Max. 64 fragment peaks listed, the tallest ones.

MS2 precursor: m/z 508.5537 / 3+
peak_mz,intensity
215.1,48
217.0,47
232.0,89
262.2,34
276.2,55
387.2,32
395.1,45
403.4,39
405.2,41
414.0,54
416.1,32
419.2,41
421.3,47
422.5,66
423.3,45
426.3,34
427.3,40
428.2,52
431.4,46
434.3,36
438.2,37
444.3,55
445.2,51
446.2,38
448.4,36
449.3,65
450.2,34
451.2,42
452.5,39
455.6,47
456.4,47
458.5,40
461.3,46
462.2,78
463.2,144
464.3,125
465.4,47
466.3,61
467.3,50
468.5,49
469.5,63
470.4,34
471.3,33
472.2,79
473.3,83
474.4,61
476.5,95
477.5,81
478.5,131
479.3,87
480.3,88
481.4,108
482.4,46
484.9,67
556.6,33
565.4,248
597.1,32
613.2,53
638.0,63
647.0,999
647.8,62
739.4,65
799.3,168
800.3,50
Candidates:
1) AC[+57.0215]YNC[+57.0215]GQTGHISR [good, 90%]
Formula: C60H94N22O21S2
Precursor error: -0.8 ppm
Explained intensity: 32%
Backbone bonds with an ion: 4 of 12
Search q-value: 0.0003
Protein: Universal minicircle sequence binding protein (UMSBP) (TCDM_13905, V5BU64)
Location: 176-188
Organism: Trypanosoma cruzi
Order not shown by the fragments: A1-C2, N4-T8, G9-I11, S12-R13
Annotated peaks:
* 232.0 = b2
* 262.2 = y2
* 395.1 = b3
* 478.5 = b8²⁺
* 565.4 = y10²⁺
* 647.0 = y11²⁺

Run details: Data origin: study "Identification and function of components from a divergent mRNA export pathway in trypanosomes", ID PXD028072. Sample from Trypanosoma cruzi Dm28c. The sample: strain: Dm28c; genotype: wild type. Peptides were generated by digestion with trypsin. Acquisition was done on LTQ Orbitrap XL ETD. The fragment scans are low resolution (about ±0.5 m/z).